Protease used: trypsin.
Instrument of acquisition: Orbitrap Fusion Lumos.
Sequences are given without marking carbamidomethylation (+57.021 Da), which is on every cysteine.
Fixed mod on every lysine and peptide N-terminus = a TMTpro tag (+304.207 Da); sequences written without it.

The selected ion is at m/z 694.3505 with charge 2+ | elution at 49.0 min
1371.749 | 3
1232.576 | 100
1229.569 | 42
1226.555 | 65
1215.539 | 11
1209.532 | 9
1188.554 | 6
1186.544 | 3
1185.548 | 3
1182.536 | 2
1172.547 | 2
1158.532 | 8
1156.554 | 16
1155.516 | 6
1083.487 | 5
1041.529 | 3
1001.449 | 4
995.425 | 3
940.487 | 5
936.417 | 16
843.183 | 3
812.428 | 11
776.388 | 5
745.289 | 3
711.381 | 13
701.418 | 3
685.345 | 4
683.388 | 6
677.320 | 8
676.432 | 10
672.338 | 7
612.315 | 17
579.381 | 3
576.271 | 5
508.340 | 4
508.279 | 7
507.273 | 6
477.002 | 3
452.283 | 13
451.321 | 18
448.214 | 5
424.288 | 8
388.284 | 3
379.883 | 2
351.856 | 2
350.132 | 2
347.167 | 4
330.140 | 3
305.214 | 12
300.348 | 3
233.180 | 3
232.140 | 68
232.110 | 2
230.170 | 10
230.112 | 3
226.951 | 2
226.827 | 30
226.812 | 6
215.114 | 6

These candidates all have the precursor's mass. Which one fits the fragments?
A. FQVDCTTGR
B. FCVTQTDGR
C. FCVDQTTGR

B
Matched b and y fragment ions: 4 for A, 14 for B and 8 for C.

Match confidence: 99%
Ion assignments: 215.11 (y2-NH3) | 232.14 (y2) | 305.21 (tag ion) | 330.14 (y3-NH3) | 347.17 (y3) | 424.29 (a1) | 448.21 (y4) | 452.28 (b1) | 576.27 (y5) | 612.32 (b2) | 677.32 (y6) | 683.39 (a3) | 685.35 (precursor-H2O++) | 711.38 (b3) | 776.39 (y7) | 812.43 (b4) | 936.42 (y8) | 940.49 (b5) | 1041.53 (b6) | 1156.55 (b7)